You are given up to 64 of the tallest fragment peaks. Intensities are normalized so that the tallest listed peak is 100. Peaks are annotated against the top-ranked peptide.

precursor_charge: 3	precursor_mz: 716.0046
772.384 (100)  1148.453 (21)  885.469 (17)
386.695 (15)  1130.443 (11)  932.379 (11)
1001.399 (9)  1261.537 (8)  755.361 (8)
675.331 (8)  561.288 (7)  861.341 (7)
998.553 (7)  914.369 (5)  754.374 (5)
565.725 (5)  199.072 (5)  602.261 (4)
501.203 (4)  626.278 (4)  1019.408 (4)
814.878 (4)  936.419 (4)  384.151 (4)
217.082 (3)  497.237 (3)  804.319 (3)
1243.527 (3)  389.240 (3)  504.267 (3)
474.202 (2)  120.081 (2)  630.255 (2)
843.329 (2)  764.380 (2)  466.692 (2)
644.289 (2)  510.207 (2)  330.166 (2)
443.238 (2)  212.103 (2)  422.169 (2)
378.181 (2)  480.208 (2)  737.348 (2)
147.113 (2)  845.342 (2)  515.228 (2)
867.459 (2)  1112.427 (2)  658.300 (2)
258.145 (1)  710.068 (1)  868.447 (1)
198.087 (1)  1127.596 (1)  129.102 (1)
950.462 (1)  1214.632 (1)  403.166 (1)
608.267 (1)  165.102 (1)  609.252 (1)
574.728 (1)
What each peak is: 772.384 (y7+); 1148.453 (b12+); 885.469 (y8+); 386.695 (y7++); 1130.443 (b12-H2O+); 932.379 (b10+); 1001.399 (b11-H2O+); 1261.537 (b13+); 755.361 (y7-NH3+); 675.331 (y6+); 561.288 (y5+); 861.341 (b9+); 998.553 (y9+); 914.369 (b10-H2O+); 754.374 (y7-H2O+); 199.072 (internal SE-H2O); 602.261 (b6+); 626.278 (internal PNGDLE); 1019.408 (b11+); 384.151 (internal PNGD); 217.082 (internal SE); 497.237 (internal PNGDL); 804.319 (b8+); 1243.527 (b13-H2O+); 389.240 (y3+); 504.267 (y4+); 474.202 (b5+); 630.255 (internal PSMAQD); 843.329 (b9-H2O+); 330.166 (internal SEL); 443.238 (y8++); 212.103 (internal PN); 378.181 (y7-NH3++); 147.113 (y1+); 515.228 (internal PSMAQ); 867.459 (y8-H2O+); 658.300 (y6-NH3+); 258.145 (y2-H2O+); 868.447 (y8-NH3+); 1127.596 (y10+); 129.102 (y1-H2O+); 1214.632 (y11+); 403.166 (b4+)
Ranking:
#1 SPSMAQDSGASELLPNGDLEK | 0.98
Modifications: none
Formula: C88H144N24O36S
Precursor error: +1.1 ppm
Matched intensity: 87%
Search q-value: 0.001

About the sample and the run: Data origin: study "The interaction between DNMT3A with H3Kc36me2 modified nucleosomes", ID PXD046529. Species of origin: Homo sapiens. Conditions of this sample: material: recombinant DNMT3A1 (1-427) in complex with H3Kc36me2 nucleosomes; treatment: EDC/sulfo-NHS cross-linking; extract: gel bands above DNMT3A1 1-427, tryptic digest. Proteins were digested with trypsin. The experiment used Orbitrap Fusion Lumos as its mass spectrometer.